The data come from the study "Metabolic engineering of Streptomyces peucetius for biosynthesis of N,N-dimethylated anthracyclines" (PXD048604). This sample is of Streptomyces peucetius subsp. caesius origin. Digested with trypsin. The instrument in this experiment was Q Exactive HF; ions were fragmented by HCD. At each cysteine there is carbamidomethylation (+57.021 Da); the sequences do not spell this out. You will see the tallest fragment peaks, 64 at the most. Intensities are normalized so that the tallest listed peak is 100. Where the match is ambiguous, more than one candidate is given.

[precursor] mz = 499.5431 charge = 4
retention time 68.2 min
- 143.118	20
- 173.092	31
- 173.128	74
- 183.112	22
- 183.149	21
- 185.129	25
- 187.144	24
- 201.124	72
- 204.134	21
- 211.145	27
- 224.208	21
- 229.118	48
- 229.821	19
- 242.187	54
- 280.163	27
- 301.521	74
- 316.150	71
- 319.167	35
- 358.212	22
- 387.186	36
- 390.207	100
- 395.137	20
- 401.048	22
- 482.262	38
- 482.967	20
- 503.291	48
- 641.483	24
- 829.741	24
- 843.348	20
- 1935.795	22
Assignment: TVDLIAPVTIGALDLIASGR
Posterior probability: 0.90
Mods: none; Monoisotopic mass: 1994.1412 Da; Intensity explained: 39%; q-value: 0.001; Neutral mass: 1994.143 Da
Annotation:
mz,ion
390.207,y4+
173.128,a2+
201.124,b2+
316.150,b3+
503.291,y5+
319.167,y3+
183.112,b2-H2O+